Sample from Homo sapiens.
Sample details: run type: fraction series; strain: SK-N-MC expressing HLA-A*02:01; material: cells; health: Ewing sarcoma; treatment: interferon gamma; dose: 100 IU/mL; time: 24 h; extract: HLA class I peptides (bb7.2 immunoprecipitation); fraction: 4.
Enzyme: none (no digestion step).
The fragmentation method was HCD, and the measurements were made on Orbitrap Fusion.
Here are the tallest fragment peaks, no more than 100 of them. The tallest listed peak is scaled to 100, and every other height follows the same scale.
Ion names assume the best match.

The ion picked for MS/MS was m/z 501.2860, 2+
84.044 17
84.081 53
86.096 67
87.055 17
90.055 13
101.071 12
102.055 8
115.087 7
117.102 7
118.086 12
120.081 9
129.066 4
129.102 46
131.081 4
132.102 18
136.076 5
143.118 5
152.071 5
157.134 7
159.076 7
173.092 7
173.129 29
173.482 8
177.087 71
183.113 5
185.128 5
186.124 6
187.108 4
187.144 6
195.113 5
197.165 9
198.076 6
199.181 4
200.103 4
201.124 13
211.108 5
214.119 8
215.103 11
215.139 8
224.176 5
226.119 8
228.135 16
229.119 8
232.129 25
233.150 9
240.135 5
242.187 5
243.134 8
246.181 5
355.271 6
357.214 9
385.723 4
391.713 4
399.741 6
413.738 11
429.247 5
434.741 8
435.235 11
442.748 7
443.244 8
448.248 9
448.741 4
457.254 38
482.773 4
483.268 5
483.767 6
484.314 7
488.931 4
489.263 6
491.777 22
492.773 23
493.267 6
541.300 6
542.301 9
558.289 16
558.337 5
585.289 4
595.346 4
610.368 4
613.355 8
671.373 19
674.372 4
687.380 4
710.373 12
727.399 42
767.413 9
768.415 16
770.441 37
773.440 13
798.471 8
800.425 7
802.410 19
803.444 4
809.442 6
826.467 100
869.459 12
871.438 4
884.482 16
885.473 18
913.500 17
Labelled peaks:
84.044 → Imm-E-H2O
84.081 → Imm-K-NH3
86.096 → Imm-L/I
87.055 → Imm-N
101.071 → Imm-Q
102.055 → Imm-E
118.086 → y1
214.119 → y2-H2O
215.103 → y2-NH3
232.129 → y2
385.723 → b7++
429.247 → b4
442.748 → b8++
492.773 → p-NH3++
558.289 → b5
671.373 → b6
770.441 → b7
884.482 → b8
Potential peptides:
- KTAQEIVNV - 95%
Mods: none
Precursor error: +2.1 ppm
Explained intensity: 28%
Bond coverage: 5 of 8
Species: Homo sapiens
Precursor neutral mass: 1000.557 Da
Likely interfering peptide: KLLEENVSA [z=2] - y1 90.055, y2 177.087, b2 242.187, b3 355.271, b4 484.314, b5 613.355, b6 727.399, b7 826.467, b8 913.500